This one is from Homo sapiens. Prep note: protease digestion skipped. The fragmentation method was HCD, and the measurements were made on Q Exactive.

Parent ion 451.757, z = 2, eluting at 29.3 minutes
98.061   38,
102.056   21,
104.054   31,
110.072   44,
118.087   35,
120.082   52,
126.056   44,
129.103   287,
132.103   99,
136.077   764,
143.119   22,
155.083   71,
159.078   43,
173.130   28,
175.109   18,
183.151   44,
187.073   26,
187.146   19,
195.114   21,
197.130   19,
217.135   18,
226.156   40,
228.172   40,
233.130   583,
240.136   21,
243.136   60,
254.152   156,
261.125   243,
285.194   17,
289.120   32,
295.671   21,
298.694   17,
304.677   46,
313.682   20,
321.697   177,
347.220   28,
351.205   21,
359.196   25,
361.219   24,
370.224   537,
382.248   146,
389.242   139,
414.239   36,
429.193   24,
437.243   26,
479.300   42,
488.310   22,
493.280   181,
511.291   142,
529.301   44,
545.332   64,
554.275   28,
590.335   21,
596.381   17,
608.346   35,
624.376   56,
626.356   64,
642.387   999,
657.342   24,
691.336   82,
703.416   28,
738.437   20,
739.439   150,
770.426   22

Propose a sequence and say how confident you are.
- YPPGVKEI (prob. 99%)

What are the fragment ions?
102.056 = imm. E, 132.103 = y(1), 136.077 = imm. Y, 155.083 = internal-PG, 195.114 = internal-PP, 228.172 = internal-VK, 233.130 = a(2), 243.136 = y(2)-H2O, 254.152 = internal-PGV, 261.125 = b(2), 285.194 = internal-GVK, 321.697 = y(6)^2, 351.205 = internal-PPGV, 361.219 = y(7)-H2O^2, 370.224 = y(7)^2, 382.248 = internal-PGVK, 389.242 = y(3), 414.239 = internal-GVKE, 479.300 = internal-PPGVK, 488.310 = y(4), 511.291 = internal-PGVKE, 545.332 = y(5), 608.346 = internal-PPGVKE, 624.376 = y(6)-H2O, 642.387 = y(6), 739.439 = y(7)

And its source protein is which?
Sister chromatid cohesion protein PDS5 homolog A (PDS5A, Q29RF7), residues 25 to 32 (not unique: other genes encoding it, 1).